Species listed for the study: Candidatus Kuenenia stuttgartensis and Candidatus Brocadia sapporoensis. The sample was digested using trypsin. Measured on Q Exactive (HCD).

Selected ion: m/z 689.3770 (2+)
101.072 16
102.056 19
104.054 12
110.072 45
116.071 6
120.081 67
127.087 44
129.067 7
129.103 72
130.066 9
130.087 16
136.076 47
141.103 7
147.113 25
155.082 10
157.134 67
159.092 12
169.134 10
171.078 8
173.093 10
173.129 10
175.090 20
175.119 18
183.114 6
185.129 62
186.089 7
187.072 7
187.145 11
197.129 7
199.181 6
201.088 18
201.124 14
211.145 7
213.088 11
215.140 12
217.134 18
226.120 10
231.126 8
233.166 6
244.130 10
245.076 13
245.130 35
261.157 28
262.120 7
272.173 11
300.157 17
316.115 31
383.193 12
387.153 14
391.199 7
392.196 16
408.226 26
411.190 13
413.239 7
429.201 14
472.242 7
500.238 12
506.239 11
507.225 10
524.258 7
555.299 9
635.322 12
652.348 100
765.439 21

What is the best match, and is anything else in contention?
IAEN(+0.98)ALLPFFNK (0.98)

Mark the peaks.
[(147.113, "y1"), (261.157, "y2"), (408.226, "y3"), (555.299, "y4"), (652.348, "y5"), (765.439, "y6"), (185.129, "b2"), (429.201, "b4"), (500.238, "b5"), (129.103, "y1-H2O"), (130.087, "y1-NH3"), (244.130, "y2-NH3"), (391.199, "y3-NH3"), (635.322, "y5-NH3"), (411.190, "b4-H2O"), (157.134, "a2"), (472.242, "a5"), (173.093, "int(AE-CO)"), (187.072, "int(N(+0.98)A)"), (201.088, "int(AE)"), (211.145, "int(LP)"), (217.134, "int(PF-CO)"), (245.076, "int(EN(+0.98))"), (245.130, "int(PF)"), (262.120, "int(FN)"), (300.157, "int(N(+0.98)AL)"), (316.115, "int(AEN(+0.98))"), (387.153, "int(AEN(+0.98)A)"), (392.196, "int(PFF)"), (413.239, "int(N(+0.98)ALL)"), (506.239, "int(PFFN)"), (102.056, "imm. E"), (120.081, "imm. F")]

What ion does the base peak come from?
The m/z 652.348 peak is y5, meaning the last 5 residues (PFFNK), charge 1+.

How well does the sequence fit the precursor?
From the calculated m/z, 689.3743, an error of +3.9 ppm follows.

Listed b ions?
b2, b4 and b5.